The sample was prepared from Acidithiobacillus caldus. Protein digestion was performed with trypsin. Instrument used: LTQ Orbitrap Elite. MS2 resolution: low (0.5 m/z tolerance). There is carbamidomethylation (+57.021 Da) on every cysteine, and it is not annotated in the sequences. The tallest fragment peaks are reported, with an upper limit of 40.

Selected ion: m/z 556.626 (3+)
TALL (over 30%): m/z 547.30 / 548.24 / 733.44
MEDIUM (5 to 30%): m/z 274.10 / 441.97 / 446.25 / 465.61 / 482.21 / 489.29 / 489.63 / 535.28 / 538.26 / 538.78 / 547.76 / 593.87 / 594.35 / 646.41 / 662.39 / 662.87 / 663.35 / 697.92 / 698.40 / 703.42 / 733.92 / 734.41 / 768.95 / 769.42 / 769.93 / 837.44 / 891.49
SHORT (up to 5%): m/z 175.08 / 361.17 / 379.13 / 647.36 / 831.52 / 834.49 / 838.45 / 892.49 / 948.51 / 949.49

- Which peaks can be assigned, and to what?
  274.10 is b3; 441.97 is y13+++; 446.25 is y4; 465.61 is y9++ or y14+++; 482.21 is b5; 489.63 is y15+++; 535.28 is b6-H2O; 593.87 is y12++; 646.41 is y6; 647.36 is y6 isotope; 662.39 is y13++; 697.92 is y14++; 703.42 is y7; 733.44 is y15++; 768.95 is y16++; 831.52 is y8; 837.44 is b9; 838.45 is b9 isotope; 948.51 is b10-NH3

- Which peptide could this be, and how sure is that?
  #1 MAAAHAGQVKGEALASR (firm, 99%)

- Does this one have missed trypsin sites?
  Yes, 1: after K10.

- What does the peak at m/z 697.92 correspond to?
  That's y14++ at m/z 697.92, in other words the last 14 residues (AHAGQVKGEALASR), charge 2+.

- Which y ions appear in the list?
  y4, y6, y7, y8, y12, y13, y14, y15 and y16.

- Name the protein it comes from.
  Flagellar motor protein MotA (BAE27_10295, A0A1E7YLJ0), residues 81 to 97; the same sequence is also encoded elsewhere (other genes: 1).